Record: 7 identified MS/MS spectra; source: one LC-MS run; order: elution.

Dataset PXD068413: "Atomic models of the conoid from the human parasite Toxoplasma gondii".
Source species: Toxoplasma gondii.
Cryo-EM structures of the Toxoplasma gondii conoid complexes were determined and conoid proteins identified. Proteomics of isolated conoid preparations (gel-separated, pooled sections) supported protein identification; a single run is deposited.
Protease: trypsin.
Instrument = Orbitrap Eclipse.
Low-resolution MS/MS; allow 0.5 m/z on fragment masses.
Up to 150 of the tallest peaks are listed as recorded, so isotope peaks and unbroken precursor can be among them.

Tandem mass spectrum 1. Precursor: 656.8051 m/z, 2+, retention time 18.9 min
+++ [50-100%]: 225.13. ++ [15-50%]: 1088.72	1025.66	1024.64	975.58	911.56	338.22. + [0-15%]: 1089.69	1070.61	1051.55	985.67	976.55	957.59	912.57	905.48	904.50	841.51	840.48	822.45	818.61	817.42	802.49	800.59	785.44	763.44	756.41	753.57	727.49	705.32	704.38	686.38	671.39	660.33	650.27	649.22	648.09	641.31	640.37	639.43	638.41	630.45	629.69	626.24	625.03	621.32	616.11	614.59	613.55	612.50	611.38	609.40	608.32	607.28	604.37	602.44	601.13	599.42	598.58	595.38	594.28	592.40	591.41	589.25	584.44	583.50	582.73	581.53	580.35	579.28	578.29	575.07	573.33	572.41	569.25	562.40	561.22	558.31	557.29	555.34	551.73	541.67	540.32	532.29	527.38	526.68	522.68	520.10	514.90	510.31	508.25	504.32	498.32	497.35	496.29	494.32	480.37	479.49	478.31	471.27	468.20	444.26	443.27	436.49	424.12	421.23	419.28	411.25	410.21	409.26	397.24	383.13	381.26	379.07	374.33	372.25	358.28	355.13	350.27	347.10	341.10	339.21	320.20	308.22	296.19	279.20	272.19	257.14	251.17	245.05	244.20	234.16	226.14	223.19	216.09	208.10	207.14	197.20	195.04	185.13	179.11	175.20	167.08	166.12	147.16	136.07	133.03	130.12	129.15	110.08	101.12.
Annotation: y1 (147.16); y2 (234.16); y3 (397.24); y4 (557.29); y5 (704.38); y6 (817.42); y7 (904.50); y8 (975.58); y9 (1088.72); y10²⁺ (613.55); b2 (225.13); b3 (338.22); b4 (409.26); b5 (496.29); b7 (756.41); y1-H2O (129.15); y9-H2O (1070.61); b2-H2O (207.14); b2-NH3 (208.10); b3-H2O (320.20); b5-H2O (478.31); b6-H2O (591.41); a2 (197.20); a4 (381.26); H immonium (110.08); Y immonium (136.07); b4+i (410.21); b5-H2O+i (479.49); b5+i (497.35); y4+i (558.31); y5+i (705.32); y6+i (818.61); y7+i (905.48); y8+i (976.55); y9+i (1089.69)
Candidate peptides:
1. SHLASIM[+15.9949]C[+57.0215]YSK (99%)

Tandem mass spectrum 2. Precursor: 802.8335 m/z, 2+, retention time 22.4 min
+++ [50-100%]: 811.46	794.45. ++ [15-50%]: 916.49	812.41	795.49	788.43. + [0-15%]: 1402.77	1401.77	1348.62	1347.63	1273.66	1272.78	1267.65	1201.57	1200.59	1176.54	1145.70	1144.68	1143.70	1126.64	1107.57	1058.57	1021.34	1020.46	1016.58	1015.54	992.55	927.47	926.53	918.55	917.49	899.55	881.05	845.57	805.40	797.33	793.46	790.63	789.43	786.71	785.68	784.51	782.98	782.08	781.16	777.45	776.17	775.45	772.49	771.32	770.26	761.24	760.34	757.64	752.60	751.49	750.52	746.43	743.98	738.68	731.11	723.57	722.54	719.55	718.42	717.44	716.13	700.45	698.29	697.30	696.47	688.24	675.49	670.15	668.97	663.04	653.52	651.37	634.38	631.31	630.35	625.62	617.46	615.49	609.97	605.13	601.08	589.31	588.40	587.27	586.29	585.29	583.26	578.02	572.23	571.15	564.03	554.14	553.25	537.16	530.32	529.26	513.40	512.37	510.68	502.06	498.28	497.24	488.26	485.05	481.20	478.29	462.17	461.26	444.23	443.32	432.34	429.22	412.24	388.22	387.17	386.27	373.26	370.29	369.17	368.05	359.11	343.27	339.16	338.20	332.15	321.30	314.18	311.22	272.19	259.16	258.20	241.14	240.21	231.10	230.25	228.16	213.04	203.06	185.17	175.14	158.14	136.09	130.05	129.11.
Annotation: y1 (175.14); y2 (338.20); y3 (498.28); y4 (585.29); y6 (811.46); y10 (1347.63); b2 (258.20); b8 (1020.46); y3-NH3 (481.20); y5-NH3 (697.30); y6-H2O (793.46); b2-H2O (240.21); b2-NH3 (241.14); b3-H2O (387.17); a2 (230.25); Y immonium (136.09); y4+i (586.29); y5-NH3+i (698.29); y6+i (812.41); b8+i (1021.34); y10+i (1348.62)
Candidate peptides:
1. TRFNC[+57.0215]DPESC[+57.0215]YR (99%)

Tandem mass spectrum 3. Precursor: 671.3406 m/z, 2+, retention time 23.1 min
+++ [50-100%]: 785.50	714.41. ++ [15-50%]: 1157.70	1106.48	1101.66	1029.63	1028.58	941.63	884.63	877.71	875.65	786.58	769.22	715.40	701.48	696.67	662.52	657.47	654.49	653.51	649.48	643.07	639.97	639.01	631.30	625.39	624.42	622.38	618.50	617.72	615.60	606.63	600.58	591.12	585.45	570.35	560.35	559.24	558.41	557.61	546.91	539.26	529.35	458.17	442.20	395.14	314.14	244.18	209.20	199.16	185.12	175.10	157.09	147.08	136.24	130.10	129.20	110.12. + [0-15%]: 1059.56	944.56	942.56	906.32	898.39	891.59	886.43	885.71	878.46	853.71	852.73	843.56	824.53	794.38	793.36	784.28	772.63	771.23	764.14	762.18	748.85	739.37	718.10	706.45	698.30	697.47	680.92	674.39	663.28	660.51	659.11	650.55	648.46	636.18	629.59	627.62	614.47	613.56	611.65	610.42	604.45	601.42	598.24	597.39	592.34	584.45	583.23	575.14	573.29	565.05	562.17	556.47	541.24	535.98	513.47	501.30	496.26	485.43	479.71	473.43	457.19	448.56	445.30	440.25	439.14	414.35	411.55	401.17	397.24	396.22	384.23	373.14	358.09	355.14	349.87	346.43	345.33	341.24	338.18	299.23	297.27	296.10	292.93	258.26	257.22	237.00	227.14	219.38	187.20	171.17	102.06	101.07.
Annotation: y1 (175.10); y5 (501.30); y6 (558.41); y7 (657.47); y8 (714.41); y9 (785.50); y10 (884.63); y11 (941.63); y12 (1028.58); y13 (1157.70); b2 (185.12); b3 (314.14); b4 (401.17); b5 (458.17); a2 (157.09); a6 (529.35); precursor-H2O²⁺ (662.52); y8+i (715.40); y9+i (786.58); y11+i (942.56); y12+i (1029.63)
Candidate peptides:
1. SPESGVAGVGASPAR (99%)

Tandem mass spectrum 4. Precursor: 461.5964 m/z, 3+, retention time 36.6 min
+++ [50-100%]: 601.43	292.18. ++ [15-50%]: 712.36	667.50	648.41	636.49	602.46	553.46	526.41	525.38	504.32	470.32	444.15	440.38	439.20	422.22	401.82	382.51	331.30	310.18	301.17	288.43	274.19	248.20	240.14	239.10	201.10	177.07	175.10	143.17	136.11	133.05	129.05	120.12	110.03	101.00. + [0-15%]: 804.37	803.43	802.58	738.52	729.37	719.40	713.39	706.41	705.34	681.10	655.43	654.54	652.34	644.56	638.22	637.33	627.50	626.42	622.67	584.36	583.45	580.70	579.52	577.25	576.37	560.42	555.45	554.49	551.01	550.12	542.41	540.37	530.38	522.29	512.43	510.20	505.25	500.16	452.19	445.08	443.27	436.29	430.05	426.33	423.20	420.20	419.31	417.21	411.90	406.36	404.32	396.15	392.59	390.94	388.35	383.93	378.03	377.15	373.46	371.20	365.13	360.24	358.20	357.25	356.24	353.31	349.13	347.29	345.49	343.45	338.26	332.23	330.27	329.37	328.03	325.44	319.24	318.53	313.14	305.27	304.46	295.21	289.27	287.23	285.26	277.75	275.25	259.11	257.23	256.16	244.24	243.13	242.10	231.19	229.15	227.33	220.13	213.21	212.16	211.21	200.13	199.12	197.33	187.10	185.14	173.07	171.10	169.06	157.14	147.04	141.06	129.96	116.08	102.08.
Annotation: y1 (175.10); y3 (417.21); y4 (504.32); y5 (601.43); y6 (729.37); b2 (256.16); b3 (353.31); b3²⁺ (177.07); b5 (553.46); b6 (654.54); b6²⁺ (328.03); a1 or b2²⁺ (129.05); b4 or b8²⁺ (440.38); y4+i (505.25); b5+i (554.49); y5+i (602.46)
Candidate peptides:
1. RVPSLTQPSLER (99%)

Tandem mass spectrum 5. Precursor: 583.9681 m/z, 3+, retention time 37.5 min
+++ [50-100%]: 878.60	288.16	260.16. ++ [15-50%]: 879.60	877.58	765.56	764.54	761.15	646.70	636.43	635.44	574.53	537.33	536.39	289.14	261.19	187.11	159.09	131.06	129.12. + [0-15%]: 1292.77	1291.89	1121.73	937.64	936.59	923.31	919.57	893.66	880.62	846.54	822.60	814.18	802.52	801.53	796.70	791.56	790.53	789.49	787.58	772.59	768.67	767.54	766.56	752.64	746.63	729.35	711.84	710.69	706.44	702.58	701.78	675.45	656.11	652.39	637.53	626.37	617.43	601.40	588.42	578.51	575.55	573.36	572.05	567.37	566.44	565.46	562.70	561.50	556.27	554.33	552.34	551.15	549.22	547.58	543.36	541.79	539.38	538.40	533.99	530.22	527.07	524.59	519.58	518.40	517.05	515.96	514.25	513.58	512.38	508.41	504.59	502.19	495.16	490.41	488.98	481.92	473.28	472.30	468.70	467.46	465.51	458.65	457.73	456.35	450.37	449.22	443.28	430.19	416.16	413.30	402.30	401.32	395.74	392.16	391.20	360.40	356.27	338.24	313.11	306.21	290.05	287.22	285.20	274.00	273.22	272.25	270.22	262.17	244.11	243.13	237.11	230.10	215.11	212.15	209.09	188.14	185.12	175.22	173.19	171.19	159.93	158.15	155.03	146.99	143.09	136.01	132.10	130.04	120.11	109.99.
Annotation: y4 (473.28); y5 (588.42); y6 (675.45); y7 (789.49); y8 (936.59); y10 (1121.73); y10²⁺ (561.50); y12²⁺ (646.70); y13²⁺ (710.69); y14²⁺ (761.15); y15²⁺ (796.70); b2 (159.09); b3 (230.10); y1-H2O (129.12); a2 (131.06); F immonium (120.11); y7+i (790.53)
Candidate peptides:
1. SAATQGLNAFNSDAVRK (99%)

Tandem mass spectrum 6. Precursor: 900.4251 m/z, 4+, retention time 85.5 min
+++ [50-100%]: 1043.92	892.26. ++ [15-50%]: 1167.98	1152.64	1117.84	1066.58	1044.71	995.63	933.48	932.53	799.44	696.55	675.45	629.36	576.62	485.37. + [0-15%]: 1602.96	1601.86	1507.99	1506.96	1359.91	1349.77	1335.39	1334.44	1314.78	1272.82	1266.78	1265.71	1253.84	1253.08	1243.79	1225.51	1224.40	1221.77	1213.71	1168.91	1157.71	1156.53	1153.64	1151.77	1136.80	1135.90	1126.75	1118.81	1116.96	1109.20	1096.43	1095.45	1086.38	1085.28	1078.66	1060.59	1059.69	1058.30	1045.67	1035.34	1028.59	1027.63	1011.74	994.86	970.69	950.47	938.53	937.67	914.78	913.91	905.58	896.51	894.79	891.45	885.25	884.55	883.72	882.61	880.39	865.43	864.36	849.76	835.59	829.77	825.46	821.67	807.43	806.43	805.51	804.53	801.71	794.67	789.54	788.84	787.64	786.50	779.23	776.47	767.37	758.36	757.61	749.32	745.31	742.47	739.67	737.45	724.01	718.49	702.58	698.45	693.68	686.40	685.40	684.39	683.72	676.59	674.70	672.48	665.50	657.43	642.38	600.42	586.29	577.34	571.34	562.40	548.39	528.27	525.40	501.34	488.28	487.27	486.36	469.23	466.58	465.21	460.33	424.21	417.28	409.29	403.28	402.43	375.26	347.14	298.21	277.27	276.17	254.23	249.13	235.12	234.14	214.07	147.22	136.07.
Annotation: y1 (147.22); y4 (485.37); y5 (600.42); y6 (737.45); y8 (1028.59); y17²⁺ (1043.92); y19²⁺ (1167.98); y21²⁺ (1253.08); b2 (235.12); b4 (465.21); b5 (562.40); b6 (675.45); b7 (804.53); b8 (932.53); b9 (1095.45); b10 (1152.64); b11 (1265.71); b6-H2O (657.43); b7-H2O (786.50); Y immonium (136.07); y4+i (486.36); b6+i (676.59); b7+i (805.51); b9+i (1096.43); b10+i (1153.64); b11+i (1266.78)
Candidate peptides:
1. HPDDPLEQYGLTM[+15.9949]PDFDNLLDKYQHDPQIK (99%)

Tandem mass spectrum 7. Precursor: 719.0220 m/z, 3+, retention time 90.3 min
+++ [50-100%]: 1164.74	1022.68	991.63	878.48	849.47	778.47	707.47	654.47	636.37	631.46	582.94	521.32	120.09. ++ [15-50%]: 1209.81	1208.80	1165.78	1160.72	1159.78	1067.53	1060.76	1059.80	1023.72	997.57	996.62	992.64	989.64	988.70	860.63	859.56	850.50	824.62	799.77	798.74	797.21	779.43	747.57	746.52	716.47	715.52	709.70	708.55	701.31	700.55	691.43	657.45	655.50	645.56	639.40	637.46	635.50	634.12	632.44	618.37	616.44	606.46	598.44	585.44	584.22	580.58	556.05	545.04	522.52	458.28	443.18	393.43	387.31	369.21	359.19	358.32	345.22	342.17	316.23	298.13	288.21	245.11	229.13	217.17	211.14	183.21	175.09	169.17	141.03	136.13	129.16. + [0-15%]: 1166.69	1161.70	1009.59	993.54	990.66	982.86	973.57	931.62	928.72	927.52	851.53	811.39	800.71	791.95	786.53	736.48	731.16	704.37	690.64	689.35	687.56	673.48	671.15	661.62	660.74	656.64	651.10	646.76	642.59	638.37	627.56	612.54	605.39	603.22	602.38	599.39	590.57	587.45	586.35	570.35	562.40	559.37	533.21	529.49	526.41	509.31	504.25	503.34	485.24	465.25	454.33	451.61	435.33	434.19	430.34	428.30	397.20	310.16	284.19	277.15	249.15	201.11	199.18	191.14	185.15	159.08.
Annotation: y6 (636.37); y7 (707.47); y8 (778.47); y9 (849.47); y10 (996.62); y11 (1067.53); y12 (1164.74); y12²⁺ (582.94); y13²⁺ (639.40); b8 (878.48); b10²⁺ (545.04); b11²⁺ (580.58); y6-H2O (618.37); b9-H2O (973.57); b2 or y1 (175.09); b5-H2O or y5-H2O (503.34); b5-NH3 or y5-NH3 (504.25); y5 or b5 (521.32); F immonium (120.09); y6+i (637.46); y7+i (708.55); y8+i (779.43); y9+i (850.50); y10+i (997.57); y12+i (1165.78)
Candidate peptides:
1. SSQAM[+15.9949]LPFLPAFAAADSASTR (99%)